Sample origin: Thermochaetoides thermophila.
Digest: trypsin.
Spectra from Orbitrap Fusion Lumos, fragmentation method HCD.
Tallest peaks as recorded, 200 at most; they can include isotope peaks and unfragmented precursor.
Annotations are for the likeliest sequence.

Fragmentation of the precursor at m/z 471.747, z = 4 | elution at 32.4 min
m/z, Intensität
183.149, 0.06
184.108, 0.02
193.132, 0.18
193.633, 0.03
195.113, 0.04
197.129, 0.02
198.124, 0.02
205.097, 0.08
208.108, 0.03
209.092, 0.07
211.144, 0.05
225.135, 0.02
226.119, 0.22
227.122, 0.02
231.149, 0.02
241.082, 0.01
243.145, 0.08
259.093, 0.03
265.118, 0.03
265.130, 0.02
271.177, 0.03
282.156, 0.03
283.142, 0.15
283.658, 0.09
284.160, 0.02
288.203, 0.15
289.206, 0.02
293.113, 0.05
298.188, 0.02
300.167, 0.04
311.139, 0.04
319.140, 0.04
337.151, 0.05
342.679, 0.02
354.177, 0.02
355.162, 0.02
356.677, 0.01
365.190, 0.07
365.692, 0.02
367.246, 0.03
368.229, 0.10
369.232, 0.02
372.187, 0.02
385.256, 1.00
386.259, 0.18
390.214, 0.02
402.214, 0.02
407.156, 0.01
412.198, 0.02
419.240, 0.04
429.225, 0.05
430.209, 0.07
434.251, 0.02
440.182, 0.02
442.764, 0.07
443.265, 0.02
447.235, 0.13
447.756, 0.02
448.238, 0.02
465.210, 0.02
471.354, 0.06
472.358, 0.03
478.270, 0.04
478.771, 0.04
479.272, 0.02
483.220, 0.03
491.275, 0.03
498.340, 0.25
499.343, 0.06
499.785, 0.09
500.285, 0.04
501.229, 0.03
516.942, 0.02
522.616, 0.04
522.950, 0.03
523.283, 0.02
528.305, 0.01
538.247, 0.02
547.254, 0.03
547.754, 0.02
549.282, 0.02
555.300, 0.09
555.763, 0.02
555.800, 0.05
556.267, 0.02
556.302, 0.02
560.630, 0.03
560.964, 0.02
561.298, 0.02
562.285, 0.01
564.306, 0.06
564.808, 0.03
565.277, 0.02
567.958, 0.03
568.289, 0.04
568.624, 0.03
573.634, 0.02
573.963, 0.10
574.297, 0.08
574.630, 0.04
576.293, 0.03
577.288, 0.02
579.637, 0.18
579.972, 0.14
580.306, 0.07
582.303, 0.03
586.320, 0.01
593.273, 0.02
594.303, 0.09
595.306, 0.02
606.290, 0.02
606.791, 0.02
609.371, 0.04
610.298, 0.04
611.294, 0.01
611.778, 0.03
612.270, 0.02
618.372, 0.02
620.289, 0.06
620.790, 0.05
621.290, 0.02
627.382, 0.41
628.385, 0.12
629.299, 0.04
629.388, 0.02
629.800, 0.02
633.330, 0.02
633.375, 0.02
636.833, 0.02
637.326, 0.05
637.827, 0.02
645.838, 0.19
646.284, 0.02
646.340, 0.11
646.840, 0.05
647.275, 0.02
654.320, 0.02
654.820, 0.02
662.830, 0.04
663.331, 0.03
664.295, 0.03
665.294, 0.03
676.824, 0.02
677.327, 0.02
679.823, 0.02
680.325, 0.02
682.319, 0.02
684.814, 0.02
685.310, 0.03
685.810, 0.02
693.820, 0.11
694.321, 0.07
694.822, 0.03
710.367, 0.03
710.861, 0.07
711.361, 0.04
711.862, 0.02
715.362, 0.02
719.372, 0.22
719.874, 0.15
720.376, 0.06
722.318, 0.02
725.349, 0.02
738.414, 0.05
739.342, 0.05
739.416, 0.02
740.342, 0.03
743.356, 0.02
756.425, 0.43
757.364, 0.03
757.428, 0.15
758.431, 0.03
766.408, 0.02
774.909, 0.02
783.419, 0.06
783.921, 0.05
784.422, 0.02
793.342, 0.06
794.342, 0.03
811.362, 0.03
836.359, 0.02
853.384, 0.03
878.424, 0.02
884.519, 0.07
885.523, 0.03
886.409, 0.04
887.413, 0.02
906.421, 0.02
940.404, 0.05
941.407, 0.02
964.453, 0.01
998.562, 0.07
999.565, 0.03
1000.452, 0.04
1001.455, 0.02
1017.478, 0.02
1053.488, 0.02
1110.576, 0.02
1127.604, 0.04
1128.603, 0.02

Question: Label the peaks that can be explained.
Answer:
183.15: internal LP-CO
193.13: y3(2+)
193.63: y3(2+) 13C
205.10: b2
211.14: internal LP
241.08: internal EE-H2O
243.15: internal NK
259.09: internal EE
265.12: internal YE-CO
271.18: y2-NH3
283.14: internal FY-CO
288.20: y2
289.21: y2 13C
293.11: internal YE
300.17: internal GNK
311.14: internal FY
319.14: b3
354.18: internal ENK-H2O
367.25: y3-H2O
368.23: y3-NH3
369.23: y3-NH3 13C
372.19: internal ENK
385.26: y3
386.26: y3 13C
390.21: internal NKF
407.16: internal YEN
419.24: a4
429.23: b4-H2O
430.21: b4-NH3
434.25: y7-NH3(2+)
440.18: internal FYE
442.76: y7(2+)
443.27: y7(2+) 13C
447.24: b4
448.24: b4 13C
491.28: y8-NH3(2+)
498.34: y4
499.34: y4 13C
499.79: y8(2+)
500.29: y8(2+) 13C
501.23: internal ENKE
522.62: y12(3+)
522.95: y12(3+) 13C
523.28: y12(3+) 13C2
555.30: y9-H2O(2+)
555.80: y9-H2O(2+) 13C
556.30: y9-H2O(2+) 13C2
560.63: y13(3+)
560.96: y13(3+) 13C
561.30: y13(3+) 13C2
564.31: y9(2+)
564.81: y9(2+) 13C
576.29: b5-H2O
579.64: y14(3+)
579.97: y14(3+) 13C
580.31: y14(3+) 13C2
594.30: b5
595.31: b5 13C
609.37: y5-H2O
620.29: b10-H2O(2+)
620.79: b10-H2O(2+) 13C
621.29: b10-H2O(2+) 13C2
627.38: y5
628.39: y5 13C
629.30: b10(2+)
629.39: y5 13C2
629.80: b10(2+) 13C
636.83: y10-H2O(2+)
637.33: y10-NH3(2+)
637.83: y10-NH3(2+) 13C
645.84: y10(2+)
646.34: y10(2+) 13C
646.84: y10(2+) 13C2
684.81: b11-H2O(2+)
685.31: b11-NH3(2+)
685.81: b11-NH3(2+) 13C
693.82: b11(2+)
694.32: b11(2+) 13C
694.82: b11(2+) 13C2
710.37: y11-H2O(2+)
710.86: y11-NH3(2+)
711.36: y11-NH3(2+) 13C
711.86: y11-NH3(2+) 13C2
719.37: y11(2+)
719.87: y11(2+) 13C
720.38: y11(2+) 13C2
738.41: y6-H2O
739.42: y6-H2O 13C
756.43: y6
757.36: b6
757.43: y6 13C
758.43: y6 13C2
774.91: y12-NH3(2+)
783.42: y12(2+)
783.92: y12(2+) 13C
784.42: y12(2+) 13C2
884.52: y7
885.52: y7 13C
886.41: b7
887.41: b7 13C
998.56: y8
999.57: y8 13C
1000.45: b8
1001.46: b8 13C
1110.58: y9-NH3
1127.60: y9
1128.60: y9 13C

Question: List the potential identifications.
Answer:
1. FGNKFYENKEELPLR [99%]